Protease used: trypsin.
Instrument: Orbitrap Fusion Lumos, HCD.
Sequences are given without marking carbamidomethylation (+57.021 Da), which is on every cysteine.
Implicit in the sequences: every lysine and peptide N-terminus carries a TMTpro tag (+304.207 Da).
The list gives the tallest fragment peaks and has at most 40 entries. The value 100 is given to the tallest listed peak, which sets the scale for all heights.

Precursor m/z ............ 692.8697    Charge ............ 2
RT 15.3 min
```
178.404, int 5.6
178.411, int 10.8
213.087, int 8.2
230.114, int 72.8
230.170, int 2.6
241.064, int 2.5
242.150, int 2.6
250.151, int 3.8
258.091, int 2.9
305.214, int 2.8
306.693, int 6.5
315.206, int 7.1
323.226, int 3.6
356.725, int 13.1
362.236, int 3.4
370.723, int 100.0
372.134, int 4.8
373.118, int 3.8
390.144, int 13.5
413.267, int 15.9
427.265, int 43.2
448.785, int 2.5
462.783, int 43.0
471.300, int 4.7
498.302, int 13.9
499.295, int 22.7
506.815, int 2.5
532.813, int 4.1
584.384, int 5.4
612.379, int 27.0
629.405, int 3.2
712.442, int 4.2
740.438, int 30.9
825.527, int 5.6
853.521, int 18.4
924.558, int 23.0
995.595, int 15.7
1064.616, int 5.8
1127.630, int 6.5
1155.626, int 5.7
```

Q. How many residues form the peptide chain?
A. A total of 10 residues.

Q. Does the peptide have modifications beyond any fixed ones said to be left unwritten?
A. No modifications to list.

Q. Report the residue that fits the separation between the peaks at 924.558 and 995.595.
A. A residue mass of 71.037, that of alanine (A), matches the observed gap of 71.037.

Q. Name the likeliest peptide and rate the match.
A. GHLQIAACPN (0.99)

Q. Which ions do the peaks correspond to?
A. 213.087 (y2-17); 230.114 (y2); 242.150 (internal LQ); 258.091 (internal CP); 305.214 (whole tag); 362.236 (b1); 372.134 (y3-18); 373.118 (y3-17); 390.144 (y3); 427.265 (b5^2+); 462.783 (b6^2+); 471.300 (a2); 498.302 (b7^2+); 499.295 (b2); 584.384 (a3); 612.379 (b3); 712.442 (a4); 740.438 (b4); 825.527 (a5); 853.521 (b5); 924.558 (b6); 995.595 (b7); 1127.630 (a8); 1155.626 (b8)